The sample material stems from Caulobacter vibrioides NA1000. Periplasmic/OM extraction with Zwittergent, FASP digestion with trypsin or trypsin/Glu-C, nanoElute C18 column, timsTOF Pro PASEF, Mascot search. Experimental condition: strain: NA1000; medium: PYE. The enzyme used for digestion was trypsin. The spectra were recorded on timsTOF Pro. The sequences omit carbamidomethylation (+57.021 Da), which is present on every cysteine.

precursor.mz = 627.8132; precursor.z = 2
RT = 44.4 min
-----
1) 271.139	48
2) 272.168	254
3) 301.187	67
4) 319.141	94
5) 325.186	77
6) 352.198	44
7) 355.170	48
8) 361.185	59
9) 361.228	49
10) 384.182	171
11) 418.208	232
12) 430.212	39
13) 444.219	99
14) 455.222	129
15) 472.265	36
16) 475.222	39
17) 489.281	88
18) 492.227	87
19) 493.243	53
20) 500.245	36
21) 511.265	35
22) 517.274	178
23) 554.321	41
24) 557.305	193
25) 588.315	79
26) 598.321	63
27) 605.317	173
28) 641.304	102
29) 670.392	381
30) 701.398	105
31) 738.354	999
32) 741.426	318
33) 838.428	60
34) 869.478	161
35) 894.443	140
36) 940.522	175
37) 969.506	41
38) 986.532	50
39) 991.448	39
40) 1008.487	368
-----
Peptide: FVNGVPWAHLD
Confidence in the match: 99%
Modifications: none
Monoisotopic mass: 1253.6193 Da
Precursor error: -5.9 ppm
Intensity explained: 51%
Backbone bonds with an ion: 7 of 10
Protein: Probable cytosol aminopeptidase (pepA, Q9A7M9)
Residues: 446-456
Species: Caulobacter vibrioides
Measured neutral mass: 1253.612 Da
Order not shown by the fragments: F1-N3, L10-D11
Peak labels:
-----
1) 271.139	48 (int(VNG))
2) 272.168	254 (?)
3) 301.187	67 (?)
4) 319.141	94 (?)
5) 325.186	77 (?)
6) 352.198	44 (?)
7) 355.170	48 (?)
8) 361.185	59 (b3)
9) 361.228	49 (?)
10) 384.182	171 (y3)
11) 418.208	232 (b4)
12) 430.212	39 (?)
13) 444.219	99 (?)
14) 455.222	129 (y4)
15) 472.265	36 (?)
16) 475.222	39 (?)
17) 489.281	88 (a5)
18) 492.227	87 (?)
19) 493.243	53 (?)
20) 500.245	36 (b5-NH3)
21) 511.265	35 (?)
22) 517.274	178 (b5)
23) 554.321	41 (?)
24) 557.305	193 (?)
25) 588.315	79 (?)
26) 598.321	63 (?)
27) 605.317	173 (int(PWAHL))
28) 641.304	102 (y5)
29) 670.392	381 (?)
30) 701.398	105 (?)
31) 738.354	999 (y6)
32) 741.426	318 (?)
33) 838.428	60 (?)
34) 869.478	161 (?)
35) 894.443	140 (y8)
36) 940.522	175 (?)
37) 969.506	41 (?)
38) 986.532	50 (?)
39) 991.448	39 (y9-NH3)
40) 1008.487	368 (b9)
-----